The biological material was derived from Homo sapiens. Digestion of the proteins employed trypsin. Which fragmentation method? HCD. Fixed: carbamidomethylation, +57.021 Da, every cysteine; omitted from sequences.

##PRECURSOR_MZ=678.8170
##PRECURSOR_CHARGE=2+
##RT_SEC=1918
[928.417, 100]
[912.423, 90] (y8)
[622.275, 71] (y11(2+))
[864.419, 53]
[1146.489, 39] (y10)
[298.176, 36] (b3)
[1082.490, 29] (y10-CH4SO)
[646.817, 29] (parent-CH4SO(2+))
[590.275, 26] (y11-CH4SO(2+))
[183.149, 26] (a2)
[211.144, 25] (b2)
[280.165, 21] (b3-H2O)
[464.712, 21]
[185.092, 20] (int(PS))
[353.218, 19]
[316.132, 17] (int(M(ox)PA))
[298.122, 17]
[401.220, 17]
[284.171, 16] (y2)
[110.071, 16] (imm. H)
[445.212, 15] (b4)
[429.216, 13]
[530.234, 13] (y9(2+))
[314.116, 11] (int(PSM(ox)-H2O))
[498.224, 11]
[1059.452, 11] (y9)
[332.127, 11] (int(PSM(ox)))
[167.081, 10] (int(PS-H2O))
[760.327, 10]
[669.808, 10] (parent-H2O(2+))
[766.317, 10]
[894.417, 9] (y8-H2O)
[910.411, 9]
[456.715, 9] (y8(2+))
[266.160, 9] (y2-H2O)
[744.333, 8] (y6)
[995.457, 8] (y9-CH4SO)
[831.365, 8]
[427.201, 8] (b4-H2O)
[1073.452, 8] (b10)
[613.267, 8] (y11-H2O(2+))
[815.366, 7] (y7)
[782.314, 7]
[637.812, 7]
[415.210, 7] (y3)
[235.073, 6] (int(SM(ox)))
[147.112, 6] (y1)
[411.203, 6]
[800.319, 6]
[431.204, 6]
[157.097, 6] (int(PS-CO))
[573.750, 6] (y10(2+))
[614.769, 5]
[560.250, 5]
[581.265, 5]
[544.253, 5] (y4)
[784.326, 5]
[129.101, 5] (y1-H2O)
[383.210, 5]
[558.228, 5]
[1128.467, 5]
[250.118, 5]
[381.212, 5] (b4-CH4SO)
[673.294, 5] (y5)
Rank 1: LPSM(ox)PAAEEMHK
Match confidence: tentative
Next best: LPSMPAAEEM(ox)HK [tentative]
Protein's organism: Homo sapiens